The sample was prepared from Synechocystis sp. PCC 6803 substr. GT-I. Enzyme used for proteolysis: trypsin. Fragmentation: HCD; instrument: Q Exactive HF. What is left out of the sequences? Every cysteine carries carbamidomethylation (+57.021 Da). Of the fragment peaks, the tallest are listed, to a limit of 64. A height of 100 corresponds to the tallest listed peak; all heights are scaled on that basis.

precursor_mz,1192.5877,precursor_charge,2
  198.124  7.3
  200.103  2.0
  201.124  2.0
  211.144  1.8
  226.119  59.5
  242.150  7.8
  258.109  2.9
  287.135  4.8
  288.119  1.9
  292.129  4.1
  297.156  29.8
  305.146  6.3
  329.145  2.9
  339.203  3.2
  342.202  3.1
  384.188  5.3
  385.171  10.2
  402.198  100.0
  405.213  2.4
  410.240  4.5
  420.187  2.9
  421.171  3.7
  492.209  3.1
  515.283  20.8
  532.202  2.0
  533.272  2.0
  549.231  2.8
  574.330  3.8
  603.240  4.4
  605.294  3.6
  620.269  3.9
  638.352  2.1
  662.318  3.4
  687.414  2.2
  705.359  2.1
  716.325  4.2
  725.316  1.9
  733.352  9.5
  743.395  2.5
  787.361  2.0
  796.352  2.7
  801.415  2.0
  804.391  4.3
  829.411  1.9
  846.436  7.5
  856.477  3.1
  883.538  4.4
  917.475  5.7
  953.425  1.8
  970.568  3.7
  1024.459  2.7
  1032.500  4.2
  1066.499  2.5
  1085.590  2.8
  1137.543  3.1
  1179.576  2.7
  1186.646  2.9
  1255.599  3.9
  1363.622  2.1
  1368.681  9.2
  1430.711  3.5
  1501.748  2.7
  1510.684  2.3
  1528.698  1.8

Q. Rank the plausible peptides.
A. IQYQEALADFDSFLN[+0.9840]LLPQAS
Probability correct: 0.98

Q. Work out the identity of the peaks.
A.
- 305.146: y3
- 402.198: y4
- 515.283: y5
- 743.395: y7
- 856.477: y8
- 242.150: b2
- 405.213: b3
- 533.272: b4
- 662.318: b5
- 733.352: b6
- 846.436: b7
- 917.475: b8
- 1032.500: b9
- 1179.576: b10
- 1528.698: b13
- 287.135: y3-H2O
- 288.119: y3-NH3
- 384.188: y4-H2O
- 385.171: y4-NH3
- 716.325: b6-NH3
- 829.411: b7-NH3
- 1363.622: b12-H2O
- 1510.684: b13-H2O
- 705.359: a6
- 198.124: internal PQ-CO
- 200.103: internal QA
- 211.144: internal LP
- 226.119: internal PQ
- 258.109: internal QE
- 292.129: internal QY
- 297.156: internal PQA
- 329.145: internal QEA
- 339.203: internal LPQ
- 342.202: internal LN[+0.9840]L
- 410.240: internal LPQA
- 420.187: internal QYQ
- 421.171: internal YQE
- 492.209: internal YQEA
- 549.231: internal QYQE